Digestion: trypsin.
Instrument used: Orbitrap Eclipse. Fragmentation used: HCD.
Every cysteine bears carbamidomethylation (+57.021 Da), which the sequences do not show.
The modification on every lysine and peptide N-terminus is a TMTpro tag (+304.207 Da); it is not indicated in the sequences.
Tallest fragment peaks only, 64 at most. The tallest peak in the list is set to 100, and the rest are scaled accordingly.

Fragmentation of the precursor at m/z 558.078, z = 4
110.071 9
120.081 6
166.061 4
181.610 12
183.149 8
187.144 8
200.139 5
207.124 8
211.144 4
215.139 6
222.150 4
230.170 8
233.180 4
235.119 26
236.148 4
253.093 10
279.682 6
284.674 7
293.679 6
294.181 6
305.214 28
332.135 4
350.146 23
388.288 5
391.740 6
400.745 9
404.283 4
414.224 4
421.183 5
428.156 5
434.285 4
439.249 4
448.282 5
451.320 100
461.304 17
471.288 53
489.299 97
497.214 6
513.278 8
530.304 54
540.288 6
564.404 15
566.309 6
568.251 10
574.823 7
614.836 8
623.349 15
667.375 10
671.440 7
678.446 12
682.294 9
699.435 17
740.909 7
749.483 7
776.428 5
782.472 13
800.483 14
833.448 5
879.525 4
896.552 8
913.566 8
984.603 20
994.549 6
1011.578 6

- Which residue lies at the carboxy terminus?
  Lysine, K.

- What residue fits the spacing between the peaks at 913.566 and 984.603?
  Measured gap 71.037 versus residue mass 71.037: a match to alanine (A).

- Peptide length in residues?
  Residue count: 15.

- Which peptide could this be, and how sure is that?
  PSPLTLAPHDFANIK (confidence 99%)

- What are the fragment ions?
  110.071: imm H | 120.081: imm F | 183.149: internal-PL-CO | 187.144: internal-LT-CO | 207.124: internal-PH-CO | 211.144: internal-PL | 215.139: internal-LT | 235.119: internal-PH | 253.093: internal-HD | 305.214: intact tag | 350.146: internal-PHD | 421.183: internal-APHD | 451.320: y1+ | 461.304: a2+ | 471.288: b2-H2O+ | 489.299: b2+ | 497.214: internal-PHDF | 564.404: y2+ | 566.309: y7-NH3++ | 568.251: internal-PHDFA | 574.823: y7++ | 614.836: y8-NH3++ | 623.349: y8++ | 667.375: b10++ | 671.440: a4+ | 678.446: y3+ | 682.294: internal-PHDFAN | 699.435: b4+ | 740.909: b11++ | 749.483: y4+ | 776.428: b12++ | 782.472: b5-H2O+ | 800.483: b5+ | 833.448: b13++ | 879.525: y5-NH3+ | 896.552: y5+ | 913.566: b6+ | 984.603: b7+ | 994.549: y6-NH3+ | 1011.578: y6+

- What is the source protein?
  Coatomer subunit beta (COPB1, P53618), residues 772 to 786.

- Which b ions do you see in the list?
  b2, b4, b5, b6, b7, b10, b11, b12 and b13.

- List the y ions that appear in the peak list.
  y1, y2, y3, y4, y5, y6, y7 and y8.

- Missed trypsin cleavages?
  It has none.